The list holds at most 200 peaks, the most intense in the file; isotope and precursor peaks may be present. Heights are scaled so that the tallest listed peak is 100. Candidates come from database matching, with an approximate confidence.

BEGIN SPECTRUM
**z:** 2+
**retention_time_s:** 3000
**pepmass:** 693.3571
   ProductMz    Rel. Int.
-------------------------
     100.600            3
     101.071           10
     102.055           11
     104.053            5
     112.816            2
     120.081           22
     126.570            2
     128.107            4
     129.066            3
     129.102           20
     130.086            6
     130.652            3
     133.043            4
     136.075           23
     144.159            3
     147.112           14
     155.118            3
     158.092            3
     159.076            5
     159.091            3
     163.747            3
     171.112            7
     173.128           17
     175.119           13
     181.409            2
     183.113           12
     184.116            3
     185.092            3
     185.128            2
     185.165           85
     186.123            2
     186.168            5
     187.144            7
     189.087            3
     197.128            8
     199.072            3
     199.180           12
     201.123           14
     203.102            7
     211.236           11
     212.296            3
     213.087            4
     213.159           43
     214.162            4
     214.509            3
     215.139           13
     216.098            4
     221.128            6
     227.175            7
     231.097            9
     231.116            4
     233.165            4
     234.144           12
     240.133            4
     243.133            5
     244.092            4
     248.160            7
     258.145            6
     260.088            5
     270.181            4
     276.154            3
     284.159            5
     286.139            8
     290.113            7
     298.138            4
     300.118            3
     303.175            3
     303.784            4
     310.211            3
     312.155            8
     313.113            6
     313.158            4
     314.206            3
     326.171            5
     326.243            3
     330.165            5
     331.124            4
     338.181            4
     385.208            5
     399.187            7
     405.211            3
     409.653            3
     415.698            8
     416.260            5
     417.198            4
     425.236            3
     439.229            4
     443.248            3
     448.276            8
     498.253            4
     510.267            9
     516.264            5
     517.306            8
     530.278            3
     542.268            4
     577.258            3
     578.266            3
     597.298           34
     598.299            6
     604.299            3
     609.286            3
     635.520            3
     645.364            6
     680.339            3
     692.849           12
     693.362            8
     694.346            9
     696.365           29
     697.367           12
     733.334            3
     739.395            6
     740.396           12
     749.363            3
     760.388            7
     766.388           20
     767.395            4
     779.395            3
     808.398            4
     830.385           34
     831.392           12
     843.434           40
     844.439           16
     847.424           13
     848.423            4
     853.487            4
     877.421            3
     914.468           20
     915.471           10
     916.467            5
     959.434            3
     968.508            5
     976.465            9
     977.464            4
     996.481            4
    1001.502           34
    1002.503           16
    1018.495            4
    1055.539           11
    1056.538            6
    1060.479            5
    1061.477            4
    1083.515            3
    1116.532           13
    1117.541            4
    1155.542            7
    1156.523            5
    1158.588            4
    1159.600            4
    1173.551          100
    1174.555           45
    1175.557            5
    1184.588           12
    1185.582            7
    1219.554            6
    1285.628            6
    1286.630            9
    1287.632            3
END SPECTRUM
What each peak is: 147.112 y1, 733.334 y6, 830.385 y7, 415.698 y7++, 959.434 y8, 1060.479 y9, 1173.551 y10, 1286.630 y11, 213.159 b2, 326.243 b3, 129.102 y1-H2O, 130.086 y1-NH3, 766.388 y7-CH4SO, 996.481 y9-CH4SO, 1155.542 y10-H2O, 1156.523 y10-NH3, 185.165 a2, 693.362 prec++, 102.055 Imm-E, 104.053 Imm-M, 186.168 a2 M+1, 214.162 b2 M+1, 767.395 y7-CH4SO M+1, 831.392 y7 M+1, 1061.477 y9 M+1, 1174.555 y10 M+1, 1175.557 y10 M+2, 1287.632 y11 M+1
Best match: VLLTEPPM(ox)NPMK
Match confidence: 65%
Close rivals: VLLTEPPMNPM(ox)K, 25%
Same sequence; the site is what is uncertain.
Protein: Actin-related protein 2 (LOC116289565, A0A6P8HB76) | Precursor neutral mass: 1384.700 Da

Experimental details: In terms of species, the sample is from Actinia fragacea. Experimental condition: material: nematocysts; extract: SDT buffer protein extract, trypsin digest. Proteins were cut into peptides with trypsin. Instrument: Q Exactive HF.